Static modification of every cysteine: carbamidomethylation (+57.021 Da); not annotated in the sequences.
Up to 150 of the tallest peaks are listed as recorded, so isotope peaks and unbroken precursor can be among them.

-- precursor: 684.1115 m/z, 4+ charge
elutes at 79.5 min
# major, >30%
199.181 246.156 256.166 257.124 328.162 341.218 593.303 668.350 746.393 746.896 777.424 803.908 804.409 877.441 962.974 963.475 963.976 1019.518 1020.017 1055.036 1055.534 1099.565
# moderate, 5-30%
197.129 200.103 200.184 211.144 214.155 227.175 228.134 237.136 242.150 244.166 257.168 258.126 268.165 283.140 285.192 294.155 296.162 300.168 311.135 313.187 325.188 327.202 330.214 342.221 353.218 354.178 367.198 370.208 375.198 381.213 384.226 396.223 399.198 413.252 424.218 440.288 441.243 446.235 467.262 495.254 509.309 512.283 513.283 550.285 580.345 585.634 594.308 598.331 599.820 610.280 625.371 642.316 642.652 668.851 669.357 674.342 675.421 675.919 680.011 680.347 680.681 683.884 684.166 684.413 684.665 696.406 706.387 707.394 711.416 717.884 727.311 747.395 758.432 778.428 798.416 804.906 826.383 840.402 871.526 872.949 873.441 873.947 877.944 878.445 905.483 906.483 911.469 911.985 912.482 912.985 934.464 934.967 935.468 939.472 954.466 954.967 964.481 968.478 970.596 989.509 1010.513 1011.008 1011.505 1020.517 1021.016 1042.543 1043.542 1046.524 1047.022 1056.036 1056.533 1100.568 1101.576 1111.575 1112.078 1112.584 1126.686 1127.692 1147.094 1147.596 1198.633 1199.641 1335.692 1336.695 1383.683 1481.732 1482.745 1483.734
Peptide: ALAGQALALGNFDGVHVGHQALFAEAR 99%
Error: +0.8 ppm
Bond coverage: 23 of 26
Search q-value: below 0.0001
Protein: Riboflavin biosynthesis protein (ribF, Q1D097)
Residues: 13-39
Fragment annotation: y2 246.156 | y3 375.198 | y4 446.235 | y5 593.303 | y6 706.387 | y7 777.424 | y8 905.483 | y9 1042.543 | y10 1099.565 | y10++ 550.285 | y11 1198.633 | y11++ 599.820 | y12 1335.692 | y12++ 668.350 | y13++ 717.884 | y14++ 746.393 | y15++ 803.908 | y16++ 877.441 | y17++ 934.464 | y18++ 962.974 | y18+++ 642.316 | y19++ 1019.518 | y19+++ 680.011 | y20++ 1055.036 | y21++ 1111.575 | y22++ 1147.094 | b3 256.166 | b4 313.187 | b5 441.243 | b6 512.283 | b7 625.371 | b8 696.406 | y18-NH3++ 954.466 | y19-H2O++ 1010.513 | y20-NH3++ 1046.524 | b5-NH3 424.218 | b6-NH3 495.254 | a4 285.192 | a5 413.252 | QA internal 200.103 | VH internal 237.136 | LAG internal 242.150 | AGQ internal 257.124 | GVH internal 294.155 | AGQA internal 328.162 | LAGQ internal 370.208 | QALA internal 384.226 | b3 isotope 257.168 | AGQ internal isotope 258.126 | b6 isotope 513.283 | y5 isotope 594.308 | y18+++ isotope 642.652 | y12++ isotope 668.851 | y12++ 2nd isotope 669.357 | y19+++ isotope 680.347 | y19+++ 2nd isotope 680.681 | y6 isotope 707.394 | y14++ isotope 746.896 | y14++ 2nd isotope 747.395 | y7 isotope 778.428 | y15++ isotope 804.409 | y15++ 2nd isotope 804.906 | y16++ isotope 877.944 | y16++ 2nd isotope 878.445 | y8 isotope 906.483 | y17++ isotope 934.967 | y17++ 2nd isotope 935.468 | y18-NH3++ isotope 954.967 | y18++ isotope 963.475 | y18++ 2nd isotope 963.976 | y18++ 3rd isotope 964.481 | y19-H2O++ isotope 1011.008 | y19-H2O++ 2nd isotope 1011.505 | y19++ isotope 1020.017 | y19++ 2nd isotope 1020.517 | y19++ 3rd isotope 1021.016 | y9 isotope 1043.542 | y20-NH3++ isotope 1047.022 | y20++ isotope 1055.534 | y20++ 2nd isotope 1056.036 | y20++ 3rd isotope 1056.533 | y10 isotope 1100.568 | y10 2nd isotope 1101.576 | y21++ isotope 1112.078 | y21++ 2nd isotope 1112.584 | y22++ isotope 1147.596 | y11 isotope 1199.641 | y12 isotope 1336.695

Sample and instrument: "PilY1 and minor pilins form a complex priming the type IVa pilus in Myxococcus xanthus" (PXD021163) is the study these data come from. The sample under study is from Myxococcus xanthus DK 1622. Experimental condition: strain: DK1622 derivative. The proteins were cleaved with trypsin. Note that the instrument was Q Exactive.